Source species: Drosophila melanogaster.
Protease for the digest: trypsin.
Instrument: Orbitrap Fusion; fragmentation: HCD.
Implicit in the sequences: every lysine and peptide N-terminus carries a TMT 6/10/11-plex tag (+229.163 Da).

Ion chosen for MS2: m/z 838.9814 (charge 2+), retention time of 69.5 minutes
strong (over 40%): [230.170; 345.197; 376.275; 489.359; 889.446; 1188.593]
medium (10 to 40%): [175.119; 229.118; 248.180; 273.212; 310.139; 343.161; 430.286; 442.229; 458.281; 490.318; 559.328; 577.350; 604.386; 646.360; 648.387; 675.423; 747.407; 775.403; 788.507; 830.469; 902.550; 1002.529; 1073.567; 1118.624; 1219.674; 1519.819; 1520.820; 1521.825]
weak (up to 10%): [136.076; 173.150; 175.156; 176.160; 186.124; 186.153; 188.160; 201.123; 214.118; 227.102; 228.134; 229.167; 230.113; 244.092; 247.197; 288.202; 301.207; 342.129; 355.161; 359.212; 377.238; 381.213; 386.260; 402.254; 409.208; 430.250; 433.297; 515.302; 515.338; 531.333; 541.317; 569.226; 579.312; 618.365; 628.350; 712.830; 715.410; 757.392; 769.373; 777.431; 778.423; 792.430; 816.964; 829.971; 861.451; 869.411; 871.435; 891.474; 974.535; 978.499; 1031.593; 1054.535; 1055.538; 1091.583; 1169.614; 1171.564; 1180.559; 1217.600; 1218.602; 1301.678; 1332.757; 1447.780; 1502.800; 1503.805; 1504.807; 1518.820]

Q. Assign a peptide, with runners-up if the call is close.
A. DITSENLADIK (confidence 0.99)

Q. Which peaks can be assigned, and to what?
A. 376.275 y1, 489.359 y2, 604.386 y3, 675.423 y4, 788.507 y5, 902.550 y6, 1031.593 y7, 1118.624 y8, 1219.674 y9, 1332.757 y10, 345.197 b1, 458.281 b2, 559.328 b3, 646.360 b4, 775.403 b5, 889.446 b6, 1002.529 b7, 1073.567 b8, 1188.593 b9, 1301.678 b10, 541.317 b3-H2O, 628.350 b4-H2O, 757.392 b5-H2O, 871.435 b6-H2O, 1171.564 b9-NH3, 430.286 a2, 531.333 a3, 618.365 a4, 747.407 a5, 861.451 a6, 974.535 a7, 829.971 prec-H2O(2+), 830.469 prec-NH3(2+), 201.123 int(DI-CO), 228.134 int(NL), 229.118 int(DI), 244.092 int(EN), 230.170 intact tag

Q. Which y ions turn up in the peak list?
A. y1, y2, y3, y4, y5, y6, y7, y8, y9 and y10.